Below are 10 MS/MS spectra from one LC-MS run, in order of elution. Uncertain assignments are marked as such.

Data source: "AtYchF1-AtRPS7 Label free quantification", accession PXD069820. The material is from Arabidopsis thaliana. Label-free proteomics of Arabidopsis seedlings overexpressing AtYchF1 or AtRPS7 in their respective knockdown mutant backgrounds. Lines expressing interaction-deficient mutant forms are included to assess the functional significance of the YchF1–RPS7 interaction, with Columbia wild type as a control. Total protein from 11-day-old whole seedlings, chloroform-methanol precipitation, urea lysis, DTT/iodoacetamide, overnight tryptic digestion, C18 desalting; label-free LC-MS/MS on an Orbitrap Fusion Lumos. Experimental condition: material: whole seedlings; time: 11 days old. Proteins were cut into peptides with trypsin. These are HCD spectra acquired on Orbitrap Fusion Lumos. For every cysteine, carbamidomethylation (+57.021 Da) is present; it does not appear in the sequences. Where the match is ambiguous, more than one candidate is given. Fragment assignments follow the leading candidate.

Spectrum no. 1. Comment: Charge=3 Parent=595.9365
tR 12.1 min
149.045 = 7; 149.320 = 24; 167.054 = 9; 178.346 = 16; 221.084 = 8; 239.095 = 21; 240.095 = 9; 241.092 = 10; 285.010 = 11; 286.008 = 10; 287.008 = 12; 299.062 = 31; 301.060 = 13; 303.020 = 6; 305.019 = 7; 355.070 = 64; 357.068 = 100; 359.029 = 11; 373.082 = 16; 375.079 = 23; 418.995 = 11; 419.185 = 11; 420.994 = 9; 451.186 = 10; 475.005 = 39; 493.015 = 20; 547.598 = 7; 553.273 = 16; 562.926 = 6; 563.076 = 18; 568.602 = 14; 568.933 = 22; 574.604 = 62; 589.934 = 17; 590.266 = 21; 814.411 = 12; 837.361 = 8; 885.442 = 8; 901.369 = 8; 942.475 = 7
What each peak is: 419.19 y7-CH4SO²⁺, 451.19 y7²⁺, 574.60 precursor-CH4SO³⁺, 589.93 precursor-H2O³⁺, 590.27 precursor-NH3³⁺, 814.41 b7, 837.36 y7-CH4SO, 885.44 b8, 901.37 y7, 942.48 b9
Proposed peptides:
#1 QLREETGAGM[Oxidation]M[Oxidation]DCKK	60%
#2 something unlisted	40%
Neutral mass: 1784.788 Da

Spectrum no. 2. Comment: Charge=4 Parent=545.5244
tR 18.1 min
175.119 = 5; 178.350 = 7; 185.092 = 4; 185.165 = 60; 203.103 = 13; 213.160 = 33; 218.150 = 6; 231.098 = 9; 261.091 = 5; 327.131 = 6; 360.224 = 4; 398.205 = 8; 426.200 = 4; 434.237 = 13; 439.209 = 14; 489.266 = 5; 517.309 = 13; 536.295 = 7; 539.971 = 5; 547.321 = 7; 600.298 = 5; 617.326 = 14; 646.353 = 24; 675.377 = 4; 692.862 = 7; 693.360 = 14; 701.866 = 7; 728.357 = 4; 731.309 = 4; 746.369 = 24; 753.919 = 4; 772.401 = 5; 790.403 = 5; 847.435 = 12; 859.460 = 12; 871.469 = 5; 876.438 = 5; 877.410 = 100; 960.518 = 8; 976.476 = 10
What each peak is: 175.12 y1, 600.30 b6, 790.40 y15²⁺
Proposed peptides:
#1 AVKDGEEGLLVHGGNSPTNER	60%
#2 something unlisted	40%
Neutral mass: 2178.068 Da
Another precursor seems to contribute: ETGGVEAASLR, 2+, precursor 545.28. Ions: 231.10 b2, 517.31 y5, 646.35 y6, 859.46 y9, 960.52 y10

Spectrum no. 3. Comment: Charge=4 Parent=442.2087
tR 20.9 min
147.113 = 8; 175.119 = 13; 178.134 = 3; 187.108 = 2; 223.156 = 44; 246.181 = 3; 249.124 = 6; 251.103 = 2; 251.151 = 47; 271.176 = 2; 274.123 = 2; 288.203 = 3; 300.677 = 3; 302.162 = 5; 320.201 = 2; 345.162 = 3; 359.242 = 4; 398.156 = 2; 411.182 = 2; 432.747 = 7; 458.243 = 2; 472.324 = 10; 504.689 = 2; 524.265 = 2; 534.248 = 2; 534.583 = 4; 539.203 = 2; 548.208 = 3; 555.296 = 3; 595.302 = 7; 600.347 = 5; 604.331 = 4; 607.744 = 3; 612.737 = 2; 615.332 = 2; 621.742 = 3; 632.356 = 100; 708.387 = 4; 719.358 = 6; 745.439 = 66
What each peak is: 147.11 y1, 246.18 y2, 249.12 a2, 555.30 y10²⁺, 621.74 b11-H2O²⁺
Proposed peptides:
#1 FEGCYHGHANSFLVK	60%
#2 something unlisted	40%
Neutral mass: 1764.806 Da
Another precursor seems to contribute: HLCLAIR, 2+, precursor 441.75. Ions: 175.12 y1, 251.15 b2, 288.20 y2, 359.24 y3, 411.18 b3, 472.32 y4, 524.27 b4, 595.30 b5, 632.36 y5, 708.39 b6, 745.44 y6

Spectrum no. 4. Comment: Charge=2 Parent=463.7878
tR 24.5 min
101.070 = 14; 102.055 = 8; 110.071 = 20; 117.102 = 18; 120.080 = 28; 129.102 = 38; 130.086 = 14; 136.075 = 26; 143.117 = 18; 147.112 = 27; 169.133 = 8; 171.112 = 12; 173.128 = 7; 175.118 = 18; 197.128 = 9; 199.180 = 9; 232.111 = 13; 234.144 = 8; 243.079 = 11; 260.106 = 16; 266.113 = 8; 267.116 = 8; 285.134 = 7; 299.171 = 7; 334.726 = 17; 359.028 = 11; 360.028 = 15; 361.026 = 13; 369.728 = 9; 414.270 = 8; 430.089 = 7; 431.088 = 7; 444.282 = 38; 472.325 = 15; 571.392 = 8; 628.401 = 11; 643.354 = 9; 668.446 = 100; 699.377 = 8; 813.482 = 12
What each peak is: 101.07 imm(Q), 129.10 y1-H2O, 130.09 y1-NH3, 143.12 a2, 147.11 y1, 171.11 b2, 234.14 y2, 299.17 b3, 369.73 y7-H2O²⁺, 444.28 y4, 628.40 y6, 813.48 y8
Proposed peptides:
#1 LGQAIPLSK	99%
Modifications: none
Chemical formula: C42H75N11O12
Theoretical neutral mass: 925.5597 Da
Matched intensity: 32%
Bonds covered: 6 of 8
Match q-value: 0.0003
Neutral mass: 925.561 Da

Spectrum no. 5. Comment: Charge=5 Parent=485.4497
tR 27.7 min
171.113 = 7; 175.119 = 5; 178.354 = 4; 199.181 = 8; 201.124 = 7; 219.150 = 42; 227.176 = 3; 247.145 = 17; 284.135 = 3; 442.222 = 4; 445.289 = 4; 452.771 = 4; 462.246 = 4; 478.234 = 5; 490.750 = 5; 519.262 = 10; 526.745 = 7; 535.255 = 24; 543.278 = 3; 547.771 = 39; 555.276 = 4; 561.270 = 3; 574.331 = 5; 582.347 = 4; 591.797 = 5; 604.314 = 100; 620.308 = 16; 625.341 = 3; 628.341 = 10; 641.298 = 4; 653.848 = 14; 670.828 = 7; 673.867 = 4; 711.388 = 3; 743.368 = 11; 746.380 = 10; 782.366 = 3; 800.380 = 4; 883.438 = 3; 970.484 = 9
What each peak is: 171.11 b2, 175.12 y1, 445.29 y4, 478.23 y8²⁺, 526.75 y9-NH3²⁺, 535.26 y9²⁺, 582.35 y5, 591.80 y10²⁺, 620.31 y11²⁺, 670.83 y12²⁺, 711.39 y6, 970.48 b9
Proposed peptides:
#1 GLEQLKADDLTGINDEEHAAKR	99%
Modifications: none
Chemical formula: C101H167N31O38
Theoretical neutral mass: 2422.2088 Da
Matched intensity: 23%
Bonds covered: 11 of 21
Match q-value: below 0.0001
Neutral mass: 2422.212 Da

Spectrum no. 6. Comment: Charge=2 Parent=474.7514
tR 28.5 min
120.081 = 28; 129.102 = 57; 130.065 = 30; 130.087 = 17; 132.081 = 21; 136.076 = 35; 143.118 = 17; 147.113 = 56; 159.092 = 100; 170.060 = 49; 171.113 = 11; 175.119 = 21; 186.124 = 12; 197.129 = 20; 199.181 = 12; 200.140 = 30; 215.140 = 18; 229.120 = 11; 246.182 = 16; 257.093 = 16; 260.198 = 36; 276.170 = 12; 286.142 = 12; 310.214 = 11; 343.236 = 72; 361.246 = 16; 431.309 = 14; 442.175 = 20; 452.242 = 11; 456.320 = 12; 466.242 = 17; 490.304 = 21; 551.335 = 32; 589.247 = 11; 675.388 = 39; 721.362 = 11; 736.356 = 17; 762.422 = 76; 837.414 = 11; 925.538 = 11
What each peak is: 120.08 imm(F), 129.10 y1-H2O, 130.09 y1-NH3, 147.11 y1, 159.09 imm(W), 197.13 int(PV), 246.18 y2, 343.24 y3, 442.18 b4-NH3, 466.24 precursor-NH3²⁺, 490.30 y4, 589.25 b5-NH3, 675.39 y6, 762.42 y7
Proposed peptides:
#1 WSGQFPVK	99%
Modifications: none
Chemical formula: C46H65N11O11
Theoretical neutral mass: 947.4865 Da
Matched intensity: 53%
Bonds covered: 6 of 7
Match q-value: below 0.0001
Neutral mass: 947.488 Da

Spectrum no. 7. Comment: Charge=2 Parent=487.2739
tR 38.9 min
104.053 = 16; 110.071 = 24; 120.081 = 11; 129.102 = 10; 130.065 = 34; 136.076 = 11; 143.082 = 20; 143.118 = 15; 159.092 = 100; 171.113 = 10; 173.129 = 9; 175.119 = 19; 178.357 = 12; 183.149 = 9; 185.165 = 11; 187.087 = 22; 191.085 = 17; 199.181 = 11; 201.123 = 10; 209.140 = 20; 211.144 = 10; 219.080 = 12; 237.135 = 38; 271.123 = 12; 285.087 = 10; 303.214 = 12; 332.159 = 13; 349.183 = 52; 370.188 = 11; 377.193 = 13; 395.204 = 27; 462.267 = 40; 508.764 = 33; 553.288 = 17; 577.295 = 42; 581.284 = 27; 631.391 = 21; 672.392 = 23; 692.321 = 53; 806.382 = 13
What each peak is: 104.05 imm(M), 129.10 y1-H2O, 143.12 a2, 171.11 b2, 672.39 y6
Proposed peptides:
#1 GIMPTVDLK	90%
Modifications: none
Chemical formula: C43H76N10O13S
Theoretical neutral mass: 972.5314 Da
Matched intensity: 8%
Bonds covered: 2 of 8
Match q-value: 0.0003
Neutral mass: 972.533 Da

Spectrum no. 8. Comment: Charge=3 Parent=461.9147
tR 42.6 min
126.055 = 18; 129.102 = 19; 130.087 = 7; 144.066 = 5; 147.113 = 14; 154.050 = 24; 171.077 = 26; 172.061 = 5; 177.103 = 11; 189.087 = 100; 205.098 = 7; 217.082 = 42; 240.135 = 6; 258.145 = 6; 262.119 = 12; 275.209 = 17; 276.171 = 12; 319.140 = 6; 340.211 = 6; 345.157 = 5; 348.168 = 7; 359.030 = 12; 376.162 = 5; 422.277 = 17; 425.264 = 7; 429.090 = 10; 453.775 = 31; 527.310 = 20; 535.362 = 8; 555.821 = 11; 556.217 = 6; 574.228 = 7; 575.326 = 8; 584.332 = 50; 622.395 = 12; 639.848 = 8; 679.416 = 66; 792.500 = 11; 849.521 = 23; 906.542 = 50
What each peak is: 129.10 y1-H2O, 130.09 y1-NH3, 147.11 y1, 177.10 int(GF-CO), 189.09 a2, 205.10 int(GF), 217.08 b2, 240.14 int(LGS-H2O), 258.15 int(LGS), 262.12 int(GGF), 275.21 y2, 276.17 int(FK), 319.14 int(GGFG), 340.21 y6²⁺, 422.28 y3, 425.26 y8²⁺, 453.78 y9²⁺, 527.31 y10²⁺, 535.36 y4, 555.82 y11²⁺, 574.23 b7-H2O, 575.33 y12-H2O²⁺, 584.33 y12²⁺, 622.40 y5, 639.85 y13-H2O²⁺, 679.42 y6, 792.50 y7, 849.52 y8, 906.54 y9
Proposed peptides:
#1 SEGGFGGLGSLFKK	99%
Modifications: none
Chemical formula: C63H98N16O19
Theoretical neutral mass: 1382.7194 Da
Matched intensity: 83%
Bonds covered: 12 of 13
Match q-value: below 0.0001
Neutral mass: 1382.722 Da

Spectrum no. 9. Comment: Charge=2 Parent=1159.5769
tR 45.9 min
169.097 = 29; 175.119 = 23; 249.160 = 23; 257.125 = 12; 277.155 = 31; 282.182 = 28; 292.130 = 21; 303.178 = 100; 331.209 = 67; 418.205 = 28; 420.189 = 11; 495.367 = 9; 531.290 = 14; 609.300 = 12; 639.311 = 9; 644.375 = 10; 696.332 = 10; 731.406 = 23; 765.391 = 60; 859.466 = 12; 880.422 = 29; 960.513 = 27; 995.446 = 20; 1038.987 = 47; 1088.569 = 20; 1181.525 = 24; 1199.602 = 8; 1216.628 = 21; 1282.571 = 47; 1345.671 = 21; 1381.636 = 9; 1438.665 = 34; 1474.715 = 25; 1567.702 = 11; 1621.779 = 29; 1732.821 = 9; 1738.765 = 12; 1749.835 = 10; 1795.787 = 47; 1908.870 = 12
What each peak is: 169.10 int(PA), 175.12 y1, 282.18 int(LPA), 331.21 y3, 609.30 y5, 765.39 y7, 880.42 y8, 995.45 y9, 1038.99 y20²⁺, 1181.53 y10, 1282.57 y11, 1381.64 y12, 1438.67 y13, 1567.70 y14, 1738.77 y16, 1795.79 y17, 1908.87 y18
Proposed peptides:
#1 KLPAIGGNEGVTWDDGVYDGVR	99%
Modifications: none
Chemical formula: C102H156N28O34
Theoretical neutral mass: 2317.1339 Da
Matched intensity: 51%
Bonds covered: 15 of 21
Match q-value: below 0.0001
Neutral mass: 2317.139 Da
Another precursor seems to contribute: IYYQQFEEQQTQSLIDQR, 2+, precursor 1159.06. Ions: 277.16 b2, 303.18 y2, 418.21 y3, 531.29 y4, 644.38 y5, 696.33 b5, 731.41 y6, 859.47 y7, 960.51 y8, 1088.57 y9, 1216.63 y10, 1345.67 y11, 1474.72 y12, 1621.78 y13, 1749.84 y14

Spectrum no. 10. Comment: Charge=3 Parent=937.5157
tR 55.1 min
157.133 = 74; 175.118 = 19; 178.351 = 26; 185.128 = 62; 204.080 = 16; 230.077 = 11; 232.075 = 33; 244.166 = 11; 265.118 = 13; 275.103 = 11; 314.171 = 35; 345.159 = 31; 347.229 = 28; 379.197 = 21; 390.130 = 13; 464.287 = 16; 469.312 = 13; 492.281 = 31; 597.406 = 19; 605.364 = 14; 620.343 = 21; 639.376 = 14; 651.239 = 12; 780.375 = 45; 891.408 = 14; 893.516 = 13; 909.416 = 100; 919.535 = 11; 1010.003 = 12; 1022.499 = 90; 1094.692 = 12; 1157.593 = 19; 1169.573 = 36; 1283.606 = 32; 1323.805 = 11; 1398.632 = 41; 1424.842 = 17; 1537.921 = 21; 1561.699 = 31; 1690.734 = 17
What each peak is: 204.08 a2, 232.08 b2, 244.17 y2, 345.16 b3, 469.31 y4, 597.41 y5, 1094.69 y10, 1323.81 y12, 1424.84 y13, 1537.92 y14
Proposed peptides:
#1 CALQNAASVAGMVLTTQAIVVDKPKPK	90%
Modifications: only the fixed ones
Chemical formula: C122H212N34O37S2
Theoretical neutral mass: 2809.5194 Da
Matched intensity: 17%
Bonds covered: 9 of 26
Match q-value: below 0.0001
Neutral mass: 2809.525 Da
Another precursor seems to contribute: AIEYDNFIECCLTVK, 2+, precursor 937.94. Ions: 185.13 b2, 314.17 b3, 347.23 y3, 620.34 y5, 780.38 y6, 909.42 y7, 1022.50 y8, 1169.57 y9, 1283.61 y10, 1398.63 y11, 1561.70 y12, 1690.73 y13